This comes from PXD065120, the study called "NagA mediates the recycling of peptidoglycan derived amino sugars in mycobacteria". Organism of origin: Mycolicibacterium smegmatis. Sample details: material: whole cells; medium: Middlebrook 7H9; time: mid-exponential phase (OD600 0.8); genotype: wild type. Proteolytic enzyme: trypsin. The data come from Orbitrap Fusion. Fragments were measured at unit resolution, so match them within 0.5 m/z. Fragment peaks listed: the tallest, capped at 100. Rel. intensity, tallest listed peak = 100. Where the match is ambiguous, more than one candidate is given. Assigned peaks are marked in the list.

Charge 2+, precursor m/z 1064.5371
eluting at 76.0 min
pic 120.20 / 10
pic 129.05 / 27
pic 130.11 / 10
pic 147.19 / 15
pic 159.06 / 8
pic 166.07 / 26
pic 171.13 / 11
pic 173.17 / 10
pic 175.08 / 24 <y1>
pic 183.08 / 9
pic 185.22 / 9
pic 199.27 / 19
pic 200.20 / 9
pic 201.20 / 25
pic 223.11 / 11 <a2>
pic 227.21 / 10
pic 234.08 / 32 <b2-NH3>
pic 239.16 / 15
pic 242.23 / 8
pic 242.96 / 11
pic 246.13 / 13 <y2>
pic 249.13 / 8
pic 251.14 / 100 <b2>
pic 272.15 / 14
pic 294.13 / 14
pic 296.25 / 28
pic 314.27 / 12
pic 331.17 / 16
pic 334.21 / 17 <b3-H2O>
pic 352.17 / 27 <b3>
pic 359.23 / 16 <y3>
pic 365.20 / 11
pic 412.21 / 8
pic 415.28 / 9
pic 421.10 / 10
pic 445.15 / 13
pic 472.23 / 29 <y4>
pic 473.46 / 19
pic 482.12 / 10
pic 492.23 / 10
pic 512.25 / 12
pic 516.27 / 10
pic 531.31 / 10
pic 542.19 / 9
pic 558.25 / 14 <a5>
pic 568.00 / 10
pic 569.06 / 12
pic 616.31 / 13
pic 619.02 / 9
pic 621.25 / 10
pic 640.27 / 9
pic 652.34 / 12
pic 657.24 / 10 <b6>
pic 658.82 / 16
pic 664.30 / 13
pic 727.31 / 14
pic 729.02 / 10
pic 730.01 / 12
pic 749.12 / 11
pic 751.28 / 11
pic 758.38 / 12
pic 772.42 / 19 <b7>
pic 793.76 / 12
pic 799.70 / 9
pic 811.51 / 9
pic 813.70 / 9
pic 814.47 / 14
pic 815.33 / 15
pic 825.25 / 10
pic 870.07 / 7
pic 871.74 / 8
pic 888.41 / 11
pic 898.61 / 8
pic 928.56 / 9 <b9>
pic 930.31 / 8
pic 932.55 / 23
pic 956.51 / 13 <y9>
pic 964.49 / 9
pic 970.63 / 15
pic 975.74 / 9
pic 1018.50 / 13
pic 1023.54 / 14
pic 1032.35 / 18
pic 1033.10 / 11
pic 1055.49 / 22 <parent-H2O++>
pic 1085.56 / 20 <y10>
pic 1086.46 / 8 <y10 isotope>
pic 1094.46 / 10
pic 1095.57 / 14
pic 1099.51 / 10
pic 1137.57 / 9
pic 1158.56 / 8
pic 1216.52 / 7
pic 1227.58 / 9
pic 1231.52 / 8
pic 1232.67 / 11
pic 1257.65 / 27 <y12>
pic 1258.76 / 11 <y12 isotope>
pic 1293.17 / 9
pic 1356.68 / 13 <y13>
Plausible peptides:
  IHTYAADVGDEAQVADLLAR (very high, 99%)
Calculated monoisotopic mass: 2127.0596 Da
Precursor mass error: +0.0 ppm
Taxon: Mycolicibacterium smegmatis
Observed mass: 2127.060 Da
Residues whose order the peaks leave open: I1-H2, Y4-A6, A12-D16